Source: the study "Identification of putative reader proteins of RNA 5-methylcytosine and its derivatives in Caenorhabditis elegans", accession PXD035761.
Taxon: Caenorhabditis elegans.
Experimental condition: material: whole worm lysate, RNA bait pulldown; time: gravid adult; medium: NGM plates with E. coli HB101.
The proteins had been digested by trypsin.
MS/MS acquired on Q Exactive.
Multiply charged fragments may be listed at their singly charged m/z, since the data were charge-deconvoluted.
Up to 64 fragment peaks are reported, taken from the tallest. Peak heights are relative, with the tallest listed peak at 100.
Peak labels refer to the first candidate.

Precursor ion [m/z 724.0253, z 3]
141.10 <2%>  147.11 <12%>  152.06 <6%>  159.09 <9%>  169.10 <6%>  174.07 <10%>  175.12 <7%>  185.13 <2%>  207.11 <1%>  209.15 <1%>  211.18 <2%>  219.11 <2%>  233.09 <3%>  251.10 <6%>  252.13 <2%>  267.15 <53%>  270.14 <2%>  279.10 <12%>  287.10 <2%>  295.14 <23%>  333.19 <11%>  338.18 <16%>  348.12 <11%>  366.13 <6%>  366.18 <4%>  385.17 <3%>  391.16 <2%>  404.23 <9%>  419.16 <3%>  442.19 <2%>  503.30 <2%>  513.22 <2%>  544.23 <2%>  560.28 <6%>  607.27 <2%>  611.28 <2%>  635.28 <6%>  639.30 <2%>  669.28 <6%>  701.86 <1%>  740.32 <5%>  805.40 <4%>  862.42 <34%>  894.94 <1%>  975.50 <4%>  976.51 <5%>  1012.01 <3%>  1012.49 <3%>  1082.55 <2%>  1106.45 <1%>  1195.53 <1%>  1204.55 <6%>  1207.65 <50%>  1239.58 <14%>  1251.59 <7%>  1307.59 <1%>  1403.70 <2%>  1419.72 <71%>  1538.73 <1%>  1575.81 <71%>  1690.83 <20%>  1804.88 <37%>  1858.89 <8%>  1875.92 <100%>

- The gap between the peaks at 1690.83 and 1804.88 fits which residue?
  The peaks are 114.05 apart, matching asparagine (N) with residue mass 114.04.

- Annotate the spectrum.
  175.12 y1 +R, 338.18 y2 +Y, 1207.65 y10, 1419.72 y12 +PD, 1575.81 y14 +GV, 1690.83 y15 +D, 1804.88 y16 +N, 1875.92 y17 +A, 295.14 b2 +FF, 366.18 b3 +A, 639.30 b12²⁺, 1858.89 y17-NH3, 267.15 a2, 185.13 internal-IA, 219.11 internal-FA, 287.10 internal-NDG

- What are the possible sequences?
  FFANDGVPDTGRELIAEYR 99%

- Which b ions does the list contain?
  b2, b3 and b12.

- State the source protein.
  DNA replication licensing factor mcm-5 (mcm-5, Q21902), residues 15 to 33.

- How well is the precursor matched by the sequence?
  The computed m/z is 724.0236; the error is therefore +2.3 ppm.

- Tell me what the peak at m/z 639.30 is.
  m/z 639.30 is labelled b12²⁺, which refers to the first 12 residues (FFANDGVPDTGR), charge 2+.